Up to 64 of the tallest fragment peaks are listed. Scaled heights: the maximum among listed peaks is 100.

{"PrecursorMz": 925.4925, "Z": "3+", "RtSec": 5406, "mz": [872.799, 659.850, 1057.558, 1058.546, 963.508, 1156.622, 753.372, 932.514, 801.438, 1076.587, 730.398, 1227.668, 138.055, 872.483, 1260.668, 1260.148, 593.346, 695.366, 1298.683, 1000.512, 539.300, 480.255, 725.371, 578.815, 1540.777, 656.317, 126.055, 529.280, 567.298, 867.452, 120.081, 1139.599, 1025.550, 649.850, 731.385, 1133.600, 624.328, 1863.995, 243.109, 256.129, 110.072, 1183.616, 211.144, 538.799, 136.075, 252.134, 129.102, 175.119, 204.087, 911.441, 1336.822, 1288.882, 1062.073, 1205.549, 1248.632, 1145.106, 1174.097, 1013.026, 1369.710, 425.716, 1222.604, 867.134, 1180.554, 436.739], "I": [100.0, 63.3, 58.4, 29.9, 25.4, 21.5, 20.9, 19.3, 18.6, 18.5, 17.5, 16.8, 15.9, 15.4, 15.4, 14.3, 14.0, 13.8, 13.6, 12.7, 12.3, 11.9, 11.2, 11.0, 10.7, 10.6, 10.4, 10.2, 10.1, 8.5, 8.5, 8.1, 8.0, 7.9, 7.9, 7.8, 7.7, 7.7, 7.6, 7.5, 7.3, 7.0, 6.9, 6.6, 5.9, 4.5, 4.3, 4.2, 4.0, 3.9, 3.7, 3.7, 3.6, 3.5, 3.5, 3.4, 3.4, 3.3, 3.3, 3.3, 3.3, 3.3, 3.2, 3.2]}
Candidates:
  SAPPGPFAWPLIGNAAAVGQAAHLSFAR (confident, 99%)
PTMs: none | Calculated mass: 2773.4453 Da | Precursor error: +3.8 ppm | Protein: Cytochrome P450 1B1 (CYP1B1, Q16678) | Residues: 49-76 | Protein's organism: Homo sapiens | Precursor neutral mass: 2773.456 Da | Residues the ladder does not order: S1-A2, P4-A8, P10-I12, G13-A15, G19-Q20, S25-A27
Peak identities:
y_26^3	872.80
y_10	1057.56
y_11	1156.62
y_19^2	932.51
y_7	801.44
y_6	730.40
y_12	1227.67
y_8	872.48
y_5	593.35
y_13	1298.68
y_4	480.26
b_8	725.37
y_11^2	578.82
y_16	1540.78
internal-PGPFAW	656.32
y_10^2	529.28
imm(F)	120.08
y_11-NH3	1139.60
y_20^2	1025.55
y_13^2	649.85
y_19	1864.00
internal-GNA	243.11
b_3	256.13
imm(H)	110.07
internal-PL	211.14
internal-PPG	252.13
y_1	175.12
b_9	911.44
y_8^2	436.74

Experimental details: The sample was obtained from Homo sapiens. Experimental condition: extract: diGly (K-epsilon-GG) ubiquitin remnant enrichment; method: triplex SILAC (light/medium/heavy), basic reversed-phase fractionation, Q Exactive; silac mix: light DMSO, medium lenalidomide 1 uM, heavy lenalidomide 10 uM; fraction: 4. Proteins were digested with trypsin. The method of fragmentation was HCD.